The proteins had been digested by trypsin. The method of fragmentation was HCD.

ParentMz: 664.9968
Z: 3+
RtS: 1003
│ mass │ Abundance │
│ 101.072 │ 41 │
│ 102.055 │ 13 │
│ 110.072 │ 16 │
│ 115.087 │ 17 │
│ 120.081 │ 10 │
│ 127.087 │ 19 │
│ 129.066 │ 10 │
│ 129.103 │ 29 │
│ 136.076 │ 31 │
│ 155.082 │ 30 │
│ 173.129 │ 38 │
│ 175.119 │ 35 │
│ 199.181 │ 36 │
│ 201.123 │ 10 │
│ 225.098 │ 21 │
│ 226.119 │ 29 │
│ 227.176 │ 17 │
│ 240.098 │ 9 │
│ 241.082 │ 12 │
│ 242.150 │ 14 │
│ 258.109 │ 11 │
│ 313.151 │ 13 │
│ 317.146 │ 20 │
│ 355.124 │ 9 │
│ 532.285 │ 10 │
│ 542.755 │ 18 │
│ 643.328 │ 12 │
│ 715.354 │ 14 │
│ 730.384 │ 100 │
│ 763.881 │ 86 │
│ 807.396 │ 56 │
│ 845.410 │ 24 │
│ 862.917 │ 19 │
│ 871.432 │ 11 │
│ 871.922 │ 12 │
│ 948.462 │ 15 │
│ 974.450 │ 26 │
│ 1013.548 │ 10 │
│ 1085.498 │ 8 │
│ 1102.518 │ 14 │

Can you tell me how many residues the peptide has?
Number of residues: 18.

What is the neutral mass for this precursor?
Subtract 1.00728 from the m/z and multiply the result by 3: 1991.969 Da.

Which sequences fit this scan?
PGPQSPGSPLEEERQTQR
Certainty: almost certain

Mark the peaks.
101.072 [Imm-Q], 102.055 [Imm-E], 127.087 [a2], 155.082 [b2], 175.119 [y1], 313.151 [internal PQS], 532.285 [y4], 643.328 [y10^2], 715.354 [y12^2], 763.881 [y13^2], 807.396 [y14^2], 862.917 [y15-NH3^2], 871.432 [y15^2], 948.462 [y17^2]

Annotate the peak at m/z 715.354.
m/z 715.354 is assigned as y12^2, that is, the last 12 residues (GSPLEEERQTQR), charge 2+.